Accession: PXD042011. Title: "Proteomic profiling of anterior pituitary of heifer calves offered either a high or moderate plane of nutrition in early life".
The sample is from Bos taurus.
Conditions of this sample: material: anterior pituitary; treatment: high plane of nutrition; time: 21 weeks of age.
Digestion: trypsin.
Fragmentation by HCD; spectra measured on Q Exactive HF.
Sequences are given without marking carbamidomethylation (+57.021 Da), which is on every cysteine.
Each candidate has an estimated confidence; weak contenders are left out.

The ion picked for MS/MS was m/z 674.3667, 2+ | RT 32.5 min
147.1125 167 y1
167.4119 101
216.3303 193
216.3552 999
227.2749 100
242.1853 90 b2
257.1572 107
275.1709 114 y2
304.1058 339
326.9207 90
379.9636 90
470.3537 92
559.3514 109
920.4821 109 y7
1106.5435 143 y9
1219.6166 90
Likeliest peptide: KLADQFLQEQK
Chance of being right: 99%
Chemical formula: C60H98N16O19
Theoretical neutral mass: 1346.7194 Da
Precursor mass error: -0.4 ppm
Matched intensity: 21%
Bonds covered: 4 of 10
Protein: Protein GOLM2 (GOLM2, A2VE10)
Protein's organism: Bos taurus